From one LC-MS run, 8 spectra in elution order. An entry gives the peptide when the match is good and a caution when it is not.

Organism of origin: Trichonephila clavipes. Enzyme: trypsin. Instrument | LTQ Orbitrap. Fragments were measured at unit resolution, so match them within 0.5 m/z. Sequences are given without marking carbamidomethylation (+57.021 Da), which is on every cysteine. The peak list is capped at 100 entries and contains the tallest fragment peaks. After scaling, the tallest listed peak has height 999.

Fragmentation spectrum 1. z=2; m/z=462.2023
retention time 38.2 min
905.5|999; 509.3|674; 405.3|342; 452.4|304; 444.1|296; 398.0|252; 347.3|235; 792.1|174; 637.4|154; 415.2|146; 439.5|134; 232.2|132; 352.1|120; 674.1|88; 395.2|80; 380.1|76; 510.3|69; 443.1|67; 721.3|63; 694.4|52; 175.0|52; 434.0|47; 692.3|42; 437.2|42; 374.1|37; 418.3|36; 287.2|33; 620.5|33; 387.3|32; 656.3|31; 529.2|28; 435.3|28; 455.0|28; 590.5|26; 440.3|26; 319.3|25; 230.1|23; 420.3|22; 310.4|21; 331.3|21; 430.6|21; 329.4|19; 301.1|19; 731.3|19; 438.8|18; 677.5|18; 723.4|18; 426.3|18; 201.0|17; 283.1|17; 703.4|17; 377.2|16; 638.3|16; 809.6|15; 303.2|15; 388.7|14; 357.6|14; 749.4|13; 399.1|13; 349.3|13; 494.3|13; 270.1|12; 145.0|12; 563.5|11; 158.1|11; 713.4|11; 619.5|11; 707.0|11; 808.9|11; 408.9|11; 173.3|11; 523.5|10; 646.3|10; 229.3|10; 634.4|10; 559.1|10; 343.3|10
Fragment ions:
| m/z | ion |
|---|---|
| 175.0 | y(1) +R |
| 232.2 | y(2) +G |
| 395.2 | y(3) +Y |
| 452.4 | y(4) +G |
| 509.3 | y(5) +G |
| 637.4 | y(6) +Q |
| 319.3 | y(6)++ |
| 694.4 | y(7) +G |
| 405.3 | y(8)++ +N[Deamidated] |
| 434.0 | y(9)++ +G |
| 230.1 | b(3) +GGN[Deamidated] |
| 287.2 | b(4) +G |
| 415.2 | b(5) +Q |
| 529.2 | b(7) +GG |
| 692.3 | b(8) +Y |
| 435.3 | y(4)-NH3 |
| 387.3 | a(5) |
| 721.3 | a(9) |
| 510.3 | y(5) iso1 |
| 638.3 | y(6) iso1 |
Top candidate: GGN[Deamidated]GQGGYGR (near certain)

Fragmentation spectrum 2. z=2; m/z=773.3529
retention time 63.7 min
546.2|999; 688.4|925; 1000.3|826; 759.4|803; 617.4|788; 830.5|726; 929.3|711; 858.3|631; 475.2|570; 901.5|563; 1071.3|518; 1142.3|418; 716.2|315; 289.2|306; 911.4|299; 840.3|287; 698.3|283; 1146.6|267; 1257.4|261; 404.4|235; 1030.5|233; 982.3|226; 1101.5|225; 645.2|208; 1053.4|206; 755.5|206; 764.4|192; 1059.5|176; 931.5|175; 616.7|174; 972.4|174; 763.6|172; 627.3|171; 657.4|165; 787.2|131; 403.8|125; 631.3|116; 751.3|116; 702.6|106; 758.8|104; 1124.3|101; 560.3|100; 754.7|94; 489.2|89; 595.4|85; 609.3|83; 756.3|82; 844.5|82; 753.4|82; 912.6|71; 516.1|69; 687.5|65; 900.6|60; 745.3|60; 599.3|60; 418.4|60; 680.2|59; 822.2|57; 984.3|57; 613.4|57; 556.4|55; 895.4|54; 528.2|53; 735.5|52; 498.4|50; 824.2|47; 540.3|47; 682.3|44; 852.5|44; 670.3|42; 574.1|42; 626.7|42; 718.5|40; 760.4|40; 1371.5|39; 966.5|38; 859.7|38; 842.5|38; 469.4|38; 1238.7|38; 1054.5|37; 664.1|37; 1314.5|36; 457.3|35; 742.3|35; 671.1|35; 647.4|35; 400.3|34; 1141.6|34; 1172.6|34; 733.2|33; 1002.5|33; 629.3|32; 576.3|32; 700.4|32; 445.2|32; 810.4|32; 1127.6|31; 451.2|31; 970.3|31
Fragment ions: nothing assigned
Top candidate: unknown

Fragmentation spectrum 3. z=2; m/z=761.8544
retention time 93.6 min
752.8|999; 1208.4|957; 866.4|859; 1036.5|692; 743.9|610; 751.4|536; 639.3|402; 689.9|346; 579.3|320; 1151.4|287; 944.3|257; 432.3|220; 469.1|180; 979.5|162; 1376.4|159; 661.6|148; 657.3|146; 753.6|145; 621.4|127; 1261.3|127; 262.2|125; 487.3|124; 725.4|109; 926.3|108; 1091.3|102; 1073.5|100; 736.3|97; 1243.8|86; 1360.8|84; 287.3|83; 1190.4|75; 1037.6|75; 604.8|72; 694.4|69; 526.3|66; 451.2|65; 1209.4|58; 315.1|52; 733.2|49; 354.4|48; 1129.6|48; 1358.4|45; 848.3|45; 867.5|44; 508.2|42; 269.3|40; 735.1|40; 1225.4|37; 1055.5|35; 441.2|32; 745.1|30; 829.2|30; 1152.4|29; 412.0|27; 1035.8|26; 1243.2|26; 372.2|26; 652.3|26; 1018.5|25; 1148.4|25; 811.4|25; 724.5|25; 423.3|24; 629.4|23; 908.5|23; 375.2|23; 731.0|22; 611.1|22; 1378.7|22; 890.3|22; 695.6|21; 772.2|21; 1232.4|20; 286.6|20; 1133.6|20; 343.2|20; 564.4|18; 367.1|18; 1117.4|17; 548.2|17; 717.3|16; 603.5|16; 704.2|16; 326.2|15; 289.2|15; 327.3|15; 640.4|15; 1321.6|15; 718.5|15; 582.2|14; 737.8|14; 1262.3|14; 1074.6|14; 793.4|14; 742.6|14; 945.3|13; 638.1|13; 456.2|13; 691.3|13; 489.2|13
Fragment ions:
| m/z | ion |
|---|---|
| 262.2 | y(2) +DK |
| 375.2 | y(3) +L |
| 432.3 | y(4) +G |
| 579.3 | y(5) +F |
| 694.4 | y(6) +D |
| 751.4 | y(7) +G |
| 866.4 | y(8) +D |
| 979.5 | y(9) +L |
| 1036.5 | y(10) +G |
| 1151.4 | y(11) +D |
| 1208.4 | y(12) +G |
| 604.8 | y(12)++ |
| 661.6 | y(13)++ +L |
| 1378.7 | y(14) +G |
| 689.9 | y(14)++ |
| 315.1 | b(4) |
| 372.2 | b(5) +G |
| 487.3 | b(6) +D |
| 657.3 | b(8) +GL |
| 772.2 | b(9) +D |
| 829.2 | b(10) +G |
| 944.3 | b(11) +D |
| 1091.3 | b(12) +F |
| 1148.4 | b(13) +G |
| 1261.3 | b(14) +L |
| 1376.4 | b(15) +D |
| 848.3 | y(8)-H2O |
| 1018.5 | y(10)-H2O |
| 1190.4 | y(12)-H2O |
| 469.1 | b(6)-H2O |
| 526.3 | b(7)-H2O |
| 639.3 | b(8)-H2O |
| 811.4 | b(10)-H2O |
| 926.3 | b(11)-H2O |
| 1073.5 | b(12)-H2O |
| 1358.4 | b(15)-H2O |
| 287.3 | a(4) |
| 629.4 | a(8) |
| 752.8 | p-H2O++ |
| 640.4 | b(8)-H2O iso1 |
| 867.5 | y(8) iso1 |
| 945.3 | b(11) iso1 |
| 1037.6 | y(10) iso1 |
| 1074.6 | b(12)-H2O iso1 |
| 1152.4 | y(11) iso1 |
| 1209.4 | y(12) iso1 |
| 1262.3 | b(14) iso1 |
Top candidate: GSGLGDGLDGDFGLDK (near certain)

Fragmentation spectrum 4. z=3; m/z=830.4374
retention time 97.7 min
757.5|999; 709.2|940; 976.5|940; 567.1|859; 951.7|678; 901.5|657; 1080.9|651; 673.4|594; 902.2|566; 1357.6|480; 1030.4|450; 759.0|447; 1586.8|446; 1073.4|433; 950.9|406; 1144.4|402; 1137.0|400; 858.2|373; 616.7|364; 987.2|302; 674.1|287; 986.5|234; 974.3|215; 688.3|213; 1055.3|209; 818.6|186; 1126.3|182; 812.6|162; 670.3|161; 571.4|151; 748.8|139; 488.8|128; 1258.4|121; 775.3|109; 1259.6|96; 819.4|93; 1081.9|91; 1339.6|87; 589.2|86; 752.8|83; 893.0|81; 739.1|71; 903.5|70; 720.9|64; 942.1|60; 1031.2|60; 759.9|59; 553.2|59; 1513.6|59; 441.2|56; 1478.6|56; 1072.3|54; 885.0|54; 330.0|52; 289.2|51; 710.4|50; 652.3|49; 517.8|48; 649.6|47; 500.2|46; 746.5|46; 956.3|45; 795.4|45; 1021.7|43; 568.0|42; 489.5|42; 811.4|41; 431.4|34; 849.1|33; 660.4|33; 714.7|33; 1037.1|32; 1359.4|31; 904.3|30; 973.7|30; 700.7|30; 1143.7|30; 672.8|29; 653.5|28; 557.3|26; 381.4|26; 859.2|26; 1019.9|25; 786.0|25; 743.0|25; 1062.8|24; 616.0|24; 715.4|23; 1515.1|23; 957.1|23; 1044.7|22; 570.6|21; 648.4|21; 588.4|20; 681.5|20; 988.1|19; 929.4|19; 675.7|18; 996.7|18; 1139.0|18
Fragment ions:
| m/z | ion |
|---|---|
| 648.4 | y(6) |
| 976.5 | y(10) |
| 488.8 | y(10)++ |
| 567.1 | y(11)++ +R |
| 616.7 | y(12)++ +V |
| 673.4 | y(13)++ +N |
| 709.2 | y(14)++ +A |
| 1586.8 | y(16) +AV |
| 858.2 | y(17)++ +Q |
| 901.5 | y(18)++ +S |
| 950.9 | y(19)++ +V |
| 986.5 | y(20)++ +A |
| 1030.4 | y(21)++ +S |
| 1080.9 | y(22)++ +T |
| 330.0 | b(3) +SEI |
| 589.2 | b(6) +TSA |
| 688.3 | b(7) +V |
| 775.3 | b(8) +S |
| 903.5 | b(9) +Q |
| 974.3 | b(10) +A |
| 1073.4 | b(11) +V |
| 1144.4 | b(12) +A |
| 1258.4 | b(13) +N |
| 1357.6 | b(14) +V |
| 1513.6 | b(15) +R |
| 757.5 | b(15)++ |
| 1055.3 | b(22)++ |
| 571.4 | b(6)-H2O |
| 1339.6 | b(14)-H2O |
| 670.3 | b(7)-H2O or b(14)-H2O++ |
| 748.8 | b(15)-NH3++ or b(15)-H2O++ |
| 893.0 | y(18)-NH3++ or y(18)-H2O++ |
| 1137.0 | y(23)++ or b(23)++ |
| 904.3 | b(9) iso1 |
Top candidate: SEITSAVSQAVANVRPGSSPAVYAK (near certain)

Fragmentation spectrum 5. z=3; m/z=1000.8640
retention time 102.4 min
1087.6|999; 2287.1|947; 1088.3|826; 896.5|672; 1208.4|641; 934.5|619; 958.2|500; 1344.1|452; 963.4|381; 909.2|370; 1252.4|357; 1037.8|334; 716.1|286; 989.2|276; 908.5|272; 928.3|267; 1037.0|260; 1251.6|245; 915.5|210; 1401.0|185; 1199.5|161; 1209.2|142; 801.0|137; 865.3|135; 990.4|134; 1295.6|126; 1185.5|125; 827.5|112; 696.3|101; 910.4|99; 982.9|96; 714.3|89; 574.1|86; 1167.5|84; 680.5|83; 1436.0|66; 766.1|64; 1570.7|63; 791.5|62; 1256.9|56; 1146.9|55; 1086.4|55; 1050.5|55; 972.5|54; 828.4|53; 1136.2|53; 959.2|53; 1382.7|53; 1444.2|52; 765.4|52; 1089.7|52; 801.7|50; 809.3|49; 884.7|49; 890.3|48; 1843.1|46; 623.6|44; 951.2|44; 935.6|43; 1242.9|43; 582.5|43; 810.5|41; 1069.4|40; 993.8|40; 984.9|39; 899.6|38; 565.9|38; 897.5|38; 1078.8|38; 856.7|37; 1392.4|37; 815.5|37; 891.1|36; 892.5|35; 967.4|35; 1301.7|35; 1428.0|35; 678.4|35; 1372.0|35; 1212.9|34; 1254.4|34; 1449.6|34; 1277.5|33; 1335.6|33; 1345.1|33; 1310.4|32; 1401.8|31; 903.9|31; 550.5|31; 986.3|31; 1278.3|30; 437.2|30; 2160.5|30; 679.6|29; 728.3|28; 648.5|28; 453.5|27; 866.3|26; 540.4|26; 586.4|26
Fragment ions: nothing assigned
Top candidate: no confident match

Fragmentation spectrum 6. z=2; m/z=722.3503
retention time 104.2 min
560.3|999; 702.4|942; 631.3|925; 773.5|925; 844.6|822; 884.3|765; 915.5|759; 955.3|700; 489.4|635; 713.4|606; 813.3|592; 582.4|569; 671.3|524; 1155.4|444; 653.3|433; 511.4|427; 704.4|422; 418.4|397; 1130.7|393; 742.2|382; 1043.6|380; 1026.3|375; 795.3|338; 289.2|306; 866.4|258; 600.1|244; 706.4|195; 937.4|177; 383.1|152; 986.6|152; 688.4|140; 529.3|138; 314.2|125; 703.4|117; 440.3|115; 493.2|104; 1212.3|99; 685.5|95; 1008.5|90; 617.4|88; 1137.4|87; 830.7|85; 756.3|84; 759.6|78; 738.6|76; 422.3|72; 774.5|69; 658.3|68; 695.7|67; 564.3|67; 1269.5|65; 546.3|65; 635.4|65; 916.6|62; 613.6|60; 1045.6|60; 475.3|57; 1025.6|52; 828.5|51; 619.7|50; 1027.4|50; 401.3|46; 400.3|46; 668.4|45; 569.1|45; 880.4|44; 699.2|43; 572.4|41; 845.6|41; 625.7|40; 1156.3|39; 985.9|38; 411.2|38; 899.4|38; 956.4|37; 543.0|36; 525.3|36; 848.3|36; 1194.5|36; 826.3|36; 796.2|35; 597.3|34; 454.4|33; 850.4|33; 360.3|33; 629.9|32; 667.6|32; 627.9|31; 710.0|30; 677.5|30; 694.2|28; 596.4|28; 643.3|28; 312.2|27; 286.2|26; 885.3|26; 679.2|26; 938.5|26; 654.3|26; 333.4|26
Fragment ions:
| m/z | ion |
|---|---|
| 289.2 | y(3) +GGR |
| 489.4 | y(5) +AE |
| 560.3 | y(6) +A |
| 631.3 | y(7) +A |
| 702.4 | y(8) +A |
| 742.2 | b(8) |
| 813.3 | b(9) +A |
| 884.3 | b(10) +A |
| 955.3 | b(11) +A |
| 1026.3 | b(12) +A |
| 1155.4 | b(13) +E |
| 1212.3 | b(14) +G |
| 1269.5 | b(15) +G |
| 795.3 | b(9)-H2O |
| 866.4 | b(10)-H2O |
| 937.4 | b(11)-H2O |
| 1008.5 | b(12)-H2O |
| 1137.4 | b(13)-H2O |
| 1194.5 | b(14)-H2O |
| 713.4 | p-H2O++ |
| 703.4 | y(8) iso1 |
| 885.3 | b(10) iso1 |
| 956.4 | b(11) iso1 |
| 1027.4 | b(12) iso1 |
| 1156.3 | b(13) iso1 |
Top candidate: GPGGE[Methyl]SRSAAAAEGGR (toss-up); or GPGGESR[Methyl]SAAAAEGGR (long shot)
These differ only in where the modification sits.

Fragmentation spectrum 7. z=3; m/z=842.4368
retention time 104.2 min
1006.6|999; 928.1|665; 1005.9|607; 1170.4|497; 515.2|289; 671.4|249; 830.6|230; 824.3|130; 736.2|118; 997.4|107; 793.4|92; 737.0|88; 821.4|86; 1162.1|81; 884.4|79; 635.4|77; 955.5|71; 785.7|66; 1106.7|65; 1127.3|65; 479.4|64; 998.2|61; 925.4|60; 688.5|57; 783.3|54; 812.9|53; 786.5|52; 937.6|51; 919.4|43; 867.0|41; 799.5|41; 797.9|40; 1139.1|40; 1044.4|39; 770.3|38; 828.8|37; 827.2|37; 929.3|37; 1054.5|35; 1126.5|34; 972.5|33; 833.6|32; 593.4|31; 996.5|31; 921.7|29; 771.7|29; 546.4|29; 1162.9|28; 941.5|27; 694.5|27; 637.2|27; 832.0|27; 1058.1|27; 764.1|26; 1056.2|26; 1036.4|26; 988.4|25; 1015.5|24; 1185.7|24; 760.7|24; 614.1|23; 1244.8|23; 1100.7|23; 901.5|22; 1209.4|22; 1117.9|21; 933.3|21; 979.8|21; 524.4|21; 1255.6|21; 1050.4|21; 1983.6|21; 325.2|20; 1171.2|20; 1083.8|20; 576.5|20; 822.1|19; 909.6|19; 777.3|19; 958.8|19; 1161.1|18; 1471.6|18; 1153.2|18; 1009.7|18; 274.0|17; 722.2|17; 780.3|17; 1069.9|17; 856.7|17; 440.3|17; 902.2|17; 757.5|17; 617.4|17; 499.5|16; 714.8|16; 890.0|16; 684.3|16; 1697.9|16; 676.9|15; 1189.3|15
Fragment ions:
| m/z | ion |
|---|---|
| 515.2 | y(6) |
| 671.4 | y(7) +R |
| 770.3 | y(8) +V |
| 884.4 | y(9) +N |
| 955.5 | y(10) +A |
| 1015.5 | b(11) |
| 1185.7 | b(13) +AV |
| 593.4 | b(13)++ |
| 736.2 | b(16)++ +SQA |
| 821.4 | b(18)++ +VA |
| 928.1 | b(20)++ +NV |
| 1005.9 | b(21)++ +R |
| 1170.4 | b(25)++ |
| 1036.4 | y(11)-H2O |
| 1255.6 | b(14)-NH3 |
| 1162.1 | b(25)-NH3++ |
Top candidate: ISGGPSSQITSAVSQAVANVRPGSSPA (near certain)

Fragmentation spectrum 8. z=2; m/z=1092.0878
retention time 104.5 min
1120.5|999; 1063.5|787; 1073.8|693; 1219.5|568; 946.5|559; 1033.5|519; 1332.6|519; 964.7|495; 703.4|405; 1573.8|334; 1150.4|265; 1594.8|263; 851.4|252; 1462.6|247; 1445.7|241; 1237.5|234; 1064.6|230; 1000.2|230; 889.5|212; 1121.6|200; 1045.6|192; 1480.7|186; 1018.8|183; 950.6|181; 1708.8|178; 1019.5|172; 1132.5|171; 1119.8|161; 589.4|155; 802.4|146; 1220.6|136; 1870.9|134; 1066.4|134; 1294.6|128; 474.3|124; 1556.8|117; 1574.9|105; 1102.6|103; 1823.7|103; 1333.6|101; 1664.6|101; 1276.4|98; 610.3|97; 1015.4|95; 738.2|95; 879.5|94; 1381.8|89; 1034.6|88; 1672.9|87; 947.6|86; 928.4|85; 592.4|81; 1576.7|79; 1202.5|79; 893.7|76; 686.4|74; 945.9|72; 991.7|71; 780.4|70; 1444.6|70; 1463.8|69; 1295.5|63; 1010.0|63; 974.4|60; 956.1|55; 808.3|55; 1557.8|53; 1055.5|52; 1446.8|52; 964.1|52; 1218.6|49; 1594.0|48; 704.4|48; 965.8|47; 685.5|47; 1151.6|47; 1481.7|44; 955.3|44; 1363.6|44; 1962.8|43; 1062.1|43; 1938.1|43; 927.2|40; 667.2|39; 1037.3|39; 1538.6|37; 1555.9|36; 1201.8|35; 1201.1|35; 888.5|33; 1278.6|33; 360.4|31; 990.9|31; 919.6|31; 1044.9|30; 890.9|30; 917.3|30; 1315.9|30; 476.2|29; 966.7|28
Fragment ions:
| m/z | ion |
|---|---|
| 360.4 | y(3) +NVK |
| 474.3 | y(4) +N |
| 589.4 | y(5) +N[Deamidated] |
| 703.4 | y(6) +N |
| 802.4 | y(7) +V |
| 889.5 | y(8) +S |
| 1033.5 | y(10) +SG |
| 1120.5 | y(11) +S |
| 1219.5 | y(12) +V |
| 1332.6 | y(13) +L |
| 1445.7 | y(14) +I |
| 1573.8 | y(15) +Q |
| 1672.9 | y(16) +V |
| 1870.9 | y(18) +PT |
| 1000.2 | y(20)++ +AG |
| 610.3 | b(7) |
| 738.2 | b(8) +Q |
| 851.4 | b(9) +I |
| 1063.5 | b(11) +LV |
| 1150.4 | b(12) +S |
| 1237.5 | b(13) +S |
| 1294.6 | b(14) +G |
| 1381.8 | b(15) +S |
| 1480.7 | b(16) +V |
| 1594.8 | b(17) +N |
| 1823.7 | b(19) +N[Deamidated]N |
| 1938.1 | b(20) +N |
| 928.4 | y(9)-H2O |
| 1015.4 | y(10)-H2O |
| 1102.6 | y(11)-H2O |
| 1202.5 | y(12)-NH3 |
| 1556.8 | y(15)-NH3 |
| 592.4 | b(7)-H2O |
| 1045.6 | b(11)-H2O |
| 1132.5 | b(12)-H2O |
| 1363.6 | b(15)-H2O |
| 1576.7 | b(17)-H2O |
| 946.5 | y(9) or b(10)-H2O |
| 964.7 | b(10) or y(19)++ |
| 704.4 | y(6) iso1 |
| 1034.6 | y(10) iso1 |
| 1064.6 | b(11) iso1 |
| 1121.6 | y(11) iso1 |
| 1151.6 | b(12) iso1 |
| 1220.6 | y(12) iso1 |
| 1295.5 | b(14) iso1 |
| 1333.6 | y(13) iso1 |
| 1446.8 | y(14) iso1 |
| 1481.7 | b(16) iso1 |
| 1557.8 | y(15)-NH3 iso1 |
| 1574.9 | y(15) iso1 |
Top candidate: AIAGPTVQILVSSGSVNN[Deamidated]NNVK (toss-up); or AIAGPTVQILVSSGSVNNN[Deamidated]NVK (long shot); or AIAGPTVQILVSSGSVNNNN[Deamidated]VK (long shot)
These differ only in where the modification sits.